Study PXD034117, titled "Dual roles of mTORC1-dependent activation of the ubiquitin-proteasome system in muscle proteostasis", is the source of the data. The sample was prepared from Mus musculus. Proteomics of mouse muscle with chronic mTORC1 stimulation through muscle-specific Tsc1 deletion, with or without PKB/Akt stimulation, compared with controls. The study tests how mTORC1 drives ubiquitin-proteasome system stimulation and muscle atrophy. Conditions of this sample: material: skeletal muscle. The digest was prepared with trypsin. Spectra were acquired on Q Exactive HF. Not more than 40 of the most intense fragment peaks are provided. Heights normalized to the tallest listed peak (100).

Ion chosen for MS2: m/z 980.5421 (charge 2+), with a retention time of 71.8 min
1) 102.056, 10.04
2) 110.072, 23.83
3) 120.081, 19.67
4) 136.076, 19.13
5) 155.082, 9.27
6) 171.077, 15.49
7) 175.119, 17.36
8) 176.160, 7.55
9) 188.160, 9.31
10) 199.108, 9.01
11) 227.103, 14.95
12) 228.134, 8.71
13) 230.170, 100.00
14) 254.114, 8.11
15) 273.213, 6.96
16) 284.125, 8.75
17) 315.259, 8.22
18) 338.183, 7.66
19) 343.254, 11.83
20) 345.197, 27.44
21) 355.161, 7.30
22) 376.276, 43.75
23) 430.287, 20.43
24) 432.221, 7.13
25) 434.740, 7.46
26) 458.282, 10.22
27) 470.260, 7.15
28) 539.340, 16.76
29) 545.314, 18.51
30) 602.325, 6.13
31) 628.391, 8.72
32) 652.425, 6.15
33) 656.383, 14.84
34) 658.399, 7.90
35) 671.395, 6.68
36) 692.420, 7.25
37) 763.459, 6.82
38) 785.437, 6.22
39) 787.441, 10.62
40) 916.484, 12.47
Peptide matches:
1) (+229.16)-DLSIEEYTQIYK(+229.16) | 0.99
Formula: C84[13C]8H144N16[15N]2O28; Monoisotopic mass: 1959.0607 Da; Backbone bonds with an ion: 9 of 11; Neutral mass: 1959.070 Da; Order taken from the database: Y7-Q9
Ion assignments:
102.056: E immonium
136.076: Y immonium
230.170: intact tag
345.197: b1
376.276: y1
430.287: a2
458.282: b2
539.340: y2
545.314: b3
652.425: y3
658.399: b4
763.459: y4-NH3
787.441: b5
916.484: b6